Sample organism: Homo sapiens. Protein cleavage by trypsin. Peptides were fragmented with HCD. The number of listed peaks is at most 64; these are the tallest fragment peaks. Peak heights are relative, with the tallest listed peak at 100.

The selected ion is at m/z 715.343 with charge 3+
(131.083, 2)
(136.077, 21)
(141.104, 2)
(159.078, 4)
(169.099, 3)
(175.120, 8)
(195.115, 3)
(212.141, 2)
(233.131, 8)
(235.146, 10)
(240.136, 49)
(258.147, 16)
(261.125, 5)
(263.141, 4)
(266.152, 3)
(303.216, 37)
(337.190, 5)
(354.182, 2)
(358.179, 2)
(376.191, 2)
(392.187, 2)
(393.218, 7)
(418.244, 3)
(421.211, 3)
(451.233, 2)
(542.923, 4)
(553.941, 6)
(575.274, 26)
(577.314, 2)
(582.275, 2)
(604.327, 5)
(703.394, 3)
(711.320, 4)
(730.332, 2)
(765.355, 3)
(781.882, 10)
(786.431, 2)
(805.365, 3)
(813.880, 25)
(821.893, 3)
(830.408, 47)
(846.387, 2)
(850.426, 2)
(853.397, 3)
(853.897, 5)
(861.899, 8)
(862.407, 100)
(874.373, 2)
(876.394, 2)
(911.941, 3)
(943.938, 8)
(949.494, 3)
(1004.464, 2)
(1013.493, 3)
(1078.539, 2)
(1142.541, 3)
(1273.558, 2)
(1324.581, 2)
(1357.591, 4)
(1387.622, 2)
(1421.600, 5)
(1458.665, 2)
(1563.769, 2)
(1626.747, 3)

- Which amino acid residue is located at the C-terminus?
  R, arginine.

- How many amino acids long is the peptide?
  A total of 18 residues.

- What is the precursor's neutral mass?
  Applying (m/z − 1.00728) × 3 yields 2143.007 Da.

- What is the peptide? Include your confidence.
  ASVYPPAANMEYM[Oxidation]VWDKR (very strong, 99%)

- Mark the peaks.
  131.083 (a2), 136.077 (imm(Y)), 141.104 (internal PA-28), 159.078 (b2), 169.099 (internal PA), 175.120 (y1), 195.115 (internal PP), 233.131 (internal YP-28), 235.146 (internal VY-28), 240.136 (b3-18), 258.147 (b3), 261.125 (internal YP), 263.141 (internal VY), 266.152 (internal PPA), 303.216 (y2), 337.190 (internal PPAA), 354.182 (internal PAAN), 358.179 (internal YPP), 393.218 (a4), 418.244 (y3), 421.211 (b4), 451.233 (internal PPAAN), 582.275 (internal PPAANM), 604.327 (y4), 703.394 (y5), 765.355 (y12(2+)), 781.882 (y13-64(2+)), 786.431 (y6-64), 805.365 (y13-17(2+)), 813.880 (y13(2+)), 830.408 (y14-64(2+)), 850.426 (y6), 853.397 (y14-18(2+)), 853.897 (y14-17(2+)), 862.407 (y14(2+)), 911.941 (y15-64(2+)), 943.938 (y15(2+)), 949.494 (y7-64), 1013.493 (y7), 1078.539 (y8-64), 1142.541 (y8), 1387.622 (y10), 1458.665 (y11), 1626.747 (y13)

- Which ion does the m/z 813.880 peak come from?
  That peak, m/z 813.880, is y13(2+): the last 13 residues (PAANMEYMVWDKR), charge 2+.

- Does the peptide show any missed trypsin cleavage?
  Yes, 1: after K17.